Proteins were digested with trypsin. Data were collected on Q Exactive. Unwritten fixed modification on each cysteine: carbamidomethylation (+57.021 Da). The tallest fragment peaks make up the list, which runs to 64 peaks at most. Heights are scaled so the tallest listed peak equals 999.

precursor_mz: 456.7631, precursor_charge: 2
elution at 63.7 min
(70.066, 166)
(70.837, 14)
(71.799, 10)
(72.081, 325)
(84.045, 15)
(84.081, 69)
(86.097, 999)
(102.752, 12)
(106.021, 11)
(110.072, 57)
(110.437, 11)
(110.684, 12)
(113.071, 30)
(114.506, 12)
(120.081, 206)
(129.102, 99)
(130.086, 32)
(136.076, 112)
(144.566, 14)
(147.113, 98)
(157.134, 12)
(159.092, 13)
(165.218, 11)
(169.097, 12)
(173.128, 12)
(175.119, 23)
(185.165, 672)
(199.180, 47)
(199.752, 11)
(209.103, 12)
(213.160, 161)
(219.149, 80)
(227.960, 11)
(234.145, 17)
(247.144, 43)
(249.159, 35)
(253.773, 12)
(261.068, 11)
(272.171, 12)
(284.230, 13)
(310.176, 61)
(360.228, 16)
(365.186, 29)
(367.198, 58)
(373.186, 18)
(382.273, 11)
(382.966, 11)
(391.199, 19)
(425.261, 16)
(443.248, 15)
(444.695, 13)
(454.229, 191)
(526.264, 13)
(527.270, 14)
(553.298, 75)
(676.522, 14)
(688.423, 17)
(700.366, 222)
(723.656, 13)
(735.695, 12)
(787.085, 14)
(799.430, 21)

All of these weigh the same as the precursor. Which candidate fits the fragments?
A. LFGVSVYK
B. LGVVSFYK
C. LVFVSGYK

LVFVSGYK, labeled C. Matching b and y ions: 3 for A, 3 for B and 9 for C.

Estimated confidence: 99%
Fragment annotation: y1 +K = 147.11, y2 +Y = 310.18, y3 +G = 367.20, y4 +S = 454.23, y5 +V = 553.30, y6 +F = 700.37, y7 +V = 799.43, b2 +LV = 213.16, b3 +F = 360.23, y1-H2O = 129.10, y1-NH3 = 130.09, a2 = 185.17, internal VF-CO = 219.15, internal VF = 247.14, internal FVSG = 391.20, V immonium = 72.08, K-NH3 immonium = 84.08, L/I immonium = 86.10, F immonium = 120.08, Y immonium = 136.08